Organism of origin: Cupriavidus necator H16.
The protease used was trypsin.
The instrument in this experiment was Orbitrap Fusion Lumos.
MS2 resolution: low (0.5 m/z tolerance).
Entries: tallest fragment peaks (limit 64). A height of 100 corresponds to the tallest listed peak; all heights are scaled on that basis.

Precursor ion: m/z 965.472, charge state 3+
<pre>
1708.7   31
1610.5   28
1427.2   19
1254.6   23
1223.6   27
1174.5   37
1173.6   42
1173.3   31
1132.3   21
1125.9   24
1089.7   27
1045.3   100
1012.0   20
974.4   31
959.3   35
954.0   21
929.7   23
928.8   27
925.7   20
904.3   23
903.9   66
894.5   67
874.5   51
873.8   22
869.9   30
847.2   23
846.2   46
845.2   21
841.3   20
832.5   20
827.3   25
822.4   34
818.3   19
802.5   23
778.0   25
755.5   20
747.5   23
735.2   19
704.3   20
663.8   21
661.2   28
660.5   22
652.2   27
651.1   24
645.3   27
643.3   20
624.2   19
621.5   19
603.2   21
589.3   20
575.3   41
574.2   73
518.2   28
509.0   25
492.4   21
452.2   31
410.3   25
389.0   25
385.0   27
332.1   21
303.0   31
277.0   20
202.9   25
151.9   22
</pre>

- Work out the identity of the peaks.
  574.2 y5 | 645.3 y6 | 845.2 y8 | 974.4 y9 | 1045.3 y10 | 1173.6 y11 | 1708.7 y15 | 904.3 y16^2 | 1012.0 y18^2 | 1132.3 y20^2 | 755.5 y20^3 | 874.5 y23^3 | 389.0 b4 | 518.2 b5 | 925.7 b16^2 | 1125.9 b20^2 | 827.3 y8-18 | 603.2 a6 or y16^3 | 959.3 parent-18^3 | 1174.5 y11 13C

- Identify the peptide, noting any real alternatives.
  ADSDELKNLTVEYDKQAESLAPTSNR, 99%

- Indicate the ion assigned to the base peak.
  m/z 1045.3 corresponds to y10, i.e. the last 10 residues (AESLAPTSNR), charge 1+.

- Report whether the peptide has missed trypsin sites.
  Total missed: 2 (after K7 and K15).

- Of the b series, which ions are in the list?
  b4, b5, b16 and b20.

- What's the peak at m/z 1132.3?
  m/z 1132.3, ion y20^2, the last 20 residues (KNLTVEYDKQAESLAPTSNR), charge 2+.